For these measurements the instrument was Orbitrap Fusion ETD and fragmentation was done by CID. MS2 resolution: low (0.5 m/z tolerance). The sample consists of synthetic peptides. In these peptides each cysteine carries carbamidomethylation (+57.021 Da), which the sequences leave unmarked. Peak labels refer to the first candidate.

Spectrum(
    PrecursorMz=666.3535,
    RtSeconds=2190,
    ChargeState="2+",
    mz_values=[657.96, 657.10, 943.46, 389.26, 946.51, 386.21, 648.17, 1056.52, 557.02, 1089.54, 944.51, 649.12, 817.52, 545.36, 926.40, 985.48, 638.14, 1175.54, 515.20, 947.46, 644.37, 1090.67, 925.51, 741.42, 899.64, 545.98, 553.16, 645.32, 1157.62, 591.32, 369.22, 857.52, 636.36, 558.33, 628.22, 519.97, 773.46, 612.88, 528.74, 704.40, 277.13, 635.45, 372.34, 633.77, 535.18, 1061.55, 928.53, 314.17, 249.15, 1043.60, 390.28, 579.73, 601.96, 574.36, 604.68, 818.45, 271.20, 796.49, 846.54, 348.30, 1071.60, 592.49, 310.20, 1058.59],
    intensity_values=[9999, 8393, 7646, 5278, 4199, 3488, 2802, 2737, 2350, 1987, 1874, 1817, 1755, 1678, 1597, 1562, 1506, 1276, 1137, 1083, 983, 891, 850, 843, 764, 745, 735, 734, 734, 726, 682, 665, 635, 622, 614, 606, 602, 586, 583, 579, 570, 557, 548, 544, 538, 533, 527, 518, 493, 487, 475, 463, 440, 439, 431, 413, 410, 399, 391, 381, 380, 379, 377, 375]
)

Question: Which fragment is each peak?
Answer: 271.20 = b2; 369.22 = b3-NH3; 386.21 = b3; 389.26 = y3; 390.28 = y3 13C; 515.20 = b4; 574.36 = y5-NH3; 591.32 = y5; 592.49 = y5 13C; 628.22 = b5; 657.10 = precursor-H2O++; 704.40 = y6; 741.42 = b6; 817.52 = y7; 818.45 = y7 13C; 925.51 = b8-H2O; 926.40 = b8-NH3; 928.53 = y8-H2O; 943.46 = b8; 944.51 = b8 13C; 946.51 = y8; 947.46 = y8 13C; 1043.60 = y9-H2O; 1056.52 = b9; 1061.55 = y9; 1175.54 = y10

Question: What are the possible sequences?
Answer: RNDELLSDLTR
Posterior probability: 99%
Alternatives: none close

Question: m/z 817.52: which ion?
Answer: The peak at m/z 817.52 is the ion y7, which here means the last 7 residues (LLSDLTR), charge 1+.

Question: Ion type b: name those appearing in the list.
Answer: b2, b3, b4, b5, b6, b8 and b9.

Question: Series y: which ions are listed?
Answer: y3, y5, y6, y7, y8, y9 and y10.